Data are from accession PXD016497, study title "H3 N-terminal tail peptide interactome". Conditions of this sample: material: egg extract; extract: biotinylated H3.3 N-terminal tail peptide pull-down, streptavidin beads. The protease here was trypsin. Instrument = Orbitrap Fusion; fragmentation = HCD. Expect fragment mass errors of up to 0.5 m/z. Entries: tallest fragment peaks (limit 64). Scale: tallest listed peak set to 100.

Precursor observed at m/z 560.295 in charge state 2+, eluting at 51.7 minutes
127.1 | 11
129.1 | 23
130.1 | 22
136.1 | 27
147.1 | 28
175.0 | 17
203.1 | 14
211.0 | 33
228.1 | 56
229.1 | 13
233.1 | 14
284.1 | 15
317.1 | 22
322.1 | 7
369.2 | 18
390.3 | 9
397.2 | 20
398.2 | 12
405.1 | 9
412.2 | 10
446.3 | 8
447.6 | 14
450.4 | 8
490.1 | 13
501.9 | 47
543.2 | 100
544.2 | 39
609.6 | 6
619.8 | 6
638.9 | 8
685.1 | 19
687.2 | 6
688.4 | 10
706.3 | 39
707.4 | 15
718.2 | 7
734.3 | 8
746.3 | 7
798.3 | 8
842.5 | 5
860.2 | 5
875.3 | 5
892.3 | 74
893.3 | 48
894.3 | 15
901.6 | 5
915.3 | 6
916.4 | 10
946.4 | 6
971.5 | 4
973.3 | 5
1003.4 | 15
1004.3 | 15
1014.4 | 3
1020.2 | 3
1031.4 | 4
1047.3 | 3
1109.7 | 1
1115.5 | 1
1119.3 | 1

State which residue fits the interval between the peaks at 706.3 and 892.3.
The gap amounts to 186.0; the matching residue is tryptophan (W) at residue mass 186.1.

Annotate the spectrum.
543.2: y5, 892.3: y7, 228.1: b2, 893.3: y7 isotope, 501.9: y8-H2O++, 706.3: y6, 544.2: y5 isotope, 211.0: b2-NH3, 147.1: y1, 136.1: imm Y, 129.1: y1-H2O, 317.1: y3, 397.2: b3-NH3, 1003.4: y8-NH3, 707.4: y6 isotope, 446.3: y4, 973.3: b8, 875.3: y7-NH3, 860.2: b7

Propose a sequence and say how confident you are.
VQWYPEGIK
How sure: very high, 99%
Alternative assignments: none close

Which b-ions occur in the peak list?
b2, b7 and b8.